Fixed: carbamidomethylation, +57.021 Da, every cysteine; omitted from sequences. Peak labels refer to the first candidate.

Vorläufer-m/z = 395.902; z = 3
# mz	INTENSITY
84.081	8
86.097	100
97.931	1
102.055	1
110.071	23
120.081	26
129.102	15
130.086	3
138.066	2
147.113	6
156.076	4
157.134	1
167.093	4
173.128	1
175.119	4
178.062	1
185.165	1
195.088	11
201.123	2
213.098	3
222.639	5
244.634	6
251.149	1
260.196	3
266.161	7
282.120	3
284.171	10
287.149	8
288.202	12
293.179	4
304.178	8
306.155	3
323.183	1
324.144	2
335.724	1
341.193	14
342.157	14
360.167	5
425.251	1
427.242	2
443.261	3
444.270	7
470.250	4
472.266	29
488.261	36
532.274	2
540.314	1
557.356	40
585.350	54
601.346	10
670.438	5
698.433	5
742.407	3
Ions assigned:
147.113: y1 +K
284.171: y2 +H
341.193: y3 +G
488.261: y4 +F
244.634: y4^2
601.346: y5 +I
304.178: b2 +FR
472.266: b4 +PA
585.350: b5 +L
293.179: b5^2
698.433: b6 +I
129.102: y1-H2O
130.086: y1-NH3
266.161: y2-H2O
323.183: y3-H2O
470.250: y4-H2O
287.149: b2-NH3
444.270: a4
557.356: a5
670.438: a6
167.093: internal-GH-CO
195.088: internal-GH
342.157: internal-FGH
84.081: Imm-K-NH3
86.097: Imm-L/I
110.071: Imm-H
120.081: Imm-F
Suggested sequence: FRPALIFGHK - near certain, 99%
Mods: none
Molecular formula: C58H88N16O11
Matched intensity: 86%
Backbone bonds with an ion: 7 of 9
Measured neutral mass: 1184.684 Da

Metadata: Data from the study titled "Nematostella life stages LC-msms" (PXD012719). In terms of species, the sample is from Nematostella vectensis. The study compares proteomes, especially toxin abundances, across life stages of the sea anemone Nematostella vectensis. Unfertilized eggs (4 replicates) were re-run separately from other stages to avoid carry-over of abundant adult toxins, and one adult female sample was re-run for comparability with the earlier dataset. Proteins were subjected to digestion with trypsin. Note that the instrument was Q Exactive. Multiply charged fragments may be listed at their singly charged m/z, since the data were charge-deconvoluted.